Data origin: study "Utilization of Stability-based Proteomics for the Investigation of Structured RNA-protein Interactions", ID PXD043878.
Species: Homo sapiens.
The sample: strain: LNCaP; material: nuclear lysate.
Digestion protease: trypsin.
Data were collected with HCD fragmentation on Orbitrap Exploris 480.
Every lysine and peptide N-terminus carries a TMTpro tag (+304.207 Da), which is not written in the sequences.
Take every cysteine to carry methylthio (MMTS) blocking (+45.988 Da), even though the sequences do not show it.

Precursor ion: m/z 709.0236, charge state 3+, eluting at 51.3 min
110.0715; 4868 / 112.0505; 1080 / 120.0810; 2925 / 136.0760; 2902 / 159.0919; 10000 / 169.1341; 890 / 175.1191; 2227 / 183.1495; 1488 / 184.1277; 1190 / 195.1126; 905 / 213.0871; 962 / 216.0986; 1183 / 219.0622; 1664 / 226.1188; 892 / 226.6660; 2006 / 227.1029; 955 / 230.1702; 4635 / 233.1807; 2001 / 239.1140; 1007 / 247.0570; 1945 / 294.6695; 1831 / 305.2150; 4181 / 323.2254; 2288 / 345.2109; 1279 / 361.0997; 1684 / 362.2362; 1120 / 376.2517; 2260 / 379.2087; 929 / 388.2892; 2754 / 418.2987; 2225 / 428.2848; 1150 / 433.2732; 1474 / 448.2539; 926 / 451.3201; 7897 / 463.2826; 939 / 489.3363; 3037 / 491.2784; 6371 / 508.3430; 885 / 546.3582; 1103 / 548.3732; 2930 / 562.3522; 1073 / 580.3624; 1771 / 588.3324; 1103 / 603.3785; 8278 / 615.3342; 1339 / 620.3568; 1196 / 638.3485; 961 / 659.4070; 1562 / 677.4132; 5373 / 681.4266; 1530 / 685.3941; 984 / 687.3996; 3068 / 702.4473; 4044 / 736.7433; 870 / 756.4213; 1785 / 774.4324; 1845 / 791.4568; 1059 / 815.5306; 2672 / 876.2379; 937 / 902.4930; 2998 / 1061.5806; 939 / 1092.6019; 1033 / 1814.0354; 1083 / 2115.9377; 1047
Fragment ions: 451.32 -> y1 +K; 580.36 -> y2 +E; 677.41 -> y3 +P; 791.46 -> y4 +N; 362.24 -> b1 +G; 491.28 -> b2 +E; 588.33 -> b3 +P; 687.40 -> b4 +V; 774.43 -> b5 +S; 902.49 -> b6 +Q; 562.35 -> y2-H2O; 659.41 -> y3-H2O; 756.42 -> b5-H2O; 463.28 -> a2; 361.10 -> internal PCN; 159.09 -> imm(W); 305.22 -> intact tag
Hits:
1) GEPVSQWPCNPEK (confidence 0.99)
Modified residues: only the fixed ones | Elemental formula: C81[13C]14H147N19[15N]4O27S2 | Calculated monoisotopic mass: 2124.0629 Da | Precursor mass error: -6.6 ppm | Explained intensity: 38% | Backbone bonds with an ion: 10 of 12 | Protein: Phosphoenolpyruvate carboxykinase [GTP], mitochondrial (PCK2, Q16822) | Residues: 222-234 | Species: Homo sapiens | Specificity: one end was not made by the enzyme | Order not fixed by the main ion series: W7-C9